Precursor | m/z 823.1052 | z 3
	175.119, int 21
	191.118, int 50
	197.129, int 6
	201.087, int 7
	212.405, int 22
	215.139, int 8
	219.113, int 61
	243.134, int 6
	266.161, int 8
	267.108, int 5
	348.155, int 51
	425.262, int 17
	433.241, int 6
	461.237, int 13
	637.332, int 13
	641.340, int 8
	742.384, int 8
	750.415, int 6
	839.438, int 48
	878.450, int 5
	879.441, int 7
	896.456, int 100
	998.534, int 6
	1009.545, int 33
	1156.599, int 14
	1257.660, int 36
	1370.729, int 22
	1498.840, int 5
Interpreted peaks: y1 175.119; y3 425.262; y5 641.340; y6 742.384; y7 839.438; y8 896.456; y9 1009.545; y10 1156.599; y11 1257.660; y12 1370.729; y13 1498.840; b2 219.113; b3 348.155; b4 461.237; y8-H2O 878.450; y8-NH3 879.441; a2 191.118; internal-IT-H2O 197.129; internal-AE 201.087; internal-IT 215.139; internal-EI 243.134; internal-HK 266.161; internal-EH 267.108
Candidates, best first:
  FAEILEEHKITFIGPTSEHIR	99%
Molecular formula: C113H175N29O33; Error: +1.2 ppm; Explained intensity: 91%; Cleavages seen: 14 of 20; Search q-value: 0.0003

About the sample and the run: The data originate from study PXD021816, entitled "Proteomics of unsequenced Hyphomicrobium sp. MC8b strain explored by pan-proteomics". The sample comes from Hyphomicrobium sp. MC8b. Sample details: strain: MC8b; material: cells; medium: mineral minimal medium; time: exponential phase; genome: PRJEB40967. Enzymatic digestion was performed using trypsin. The instrument used was Q Exactive HF.